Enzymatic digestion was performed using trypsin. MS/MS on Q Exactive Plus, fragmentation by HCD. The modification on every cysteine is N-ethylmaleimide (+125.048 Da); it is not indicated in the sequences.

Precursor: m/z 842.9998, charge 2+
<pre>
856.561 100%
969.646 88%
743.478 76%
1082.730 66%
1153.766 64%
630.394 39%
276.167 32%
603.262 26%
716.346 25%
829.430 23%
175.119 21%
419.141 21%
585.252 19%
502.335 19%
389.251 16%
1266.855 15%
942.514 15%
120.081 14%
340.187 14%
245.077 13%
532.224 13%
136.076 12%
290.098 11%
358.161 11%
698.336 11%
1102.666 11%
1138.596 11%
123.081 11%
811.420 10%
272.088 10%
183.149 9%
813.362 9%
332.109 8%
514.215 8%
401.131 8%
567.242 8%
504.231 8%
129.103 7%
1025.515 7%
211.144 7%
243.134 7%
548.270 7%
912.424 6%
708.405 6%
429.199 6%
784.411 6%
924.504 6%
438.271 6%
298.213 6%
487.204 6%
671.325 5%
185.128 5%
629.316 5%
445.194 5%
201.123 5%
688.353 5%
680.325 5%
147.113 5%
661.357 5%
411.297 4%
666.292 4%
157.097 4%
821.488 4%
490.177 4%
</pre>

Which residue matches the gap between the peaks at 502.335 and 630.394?
The interval measures 128.059 and matches glutamine (Q), residue mass 128.059.

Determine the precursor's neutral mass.
1683.985 Da. Working: subtract the proton mass 1.00728 from the m/z, then multiply by 2.

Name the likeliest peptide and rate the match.
SSDELALLLIQLLTR
Est. probability: 99%

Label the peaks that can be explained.
y1: 175.119
int(LA): 185.128
int(EL): 243.134
int(DE): 245.077
b3-H2O: 272.088
y2: 276.167
b3: 290.098
int(LAL): 298.213
int(SDE): 332.109
int(DEL): 358.161
y3: 389.251
b4-H2O: 401.131
int(LALL): 411.297
b4: 419.141
int(DELA): 429.199
int(SDEL): 445.194
y4: 502.335
a5: 504.231
b5-H2O: 514.215
b5: 532.224
b6-H2O: 585.252
b6: 603.262
y5: 630.394
a7: 688.353
b7-H2O: 698.336
b7: 716.346
y6: 743.478
b8-H2O: 811.420
b8: 829.430
y7: 856.561
b9-H2O: 924.504
b9: 942.514
y8: 969.646
y9: 1082.730
y10: 1153.766
y11: 1266.855

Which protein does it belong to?
Lysosomal-trafficking regulator (mv, Q9W060), residues 235 to 249.

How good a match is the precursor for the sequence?
The theoretical value, m/z 842.9958, yields a relative error of +4.7 ppm.

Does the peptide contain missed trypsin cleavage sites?
None.

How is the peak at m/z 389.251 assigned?
The identity of the m/z 389.251 peak is y3: the last 3 residues (LTR), charge 1+.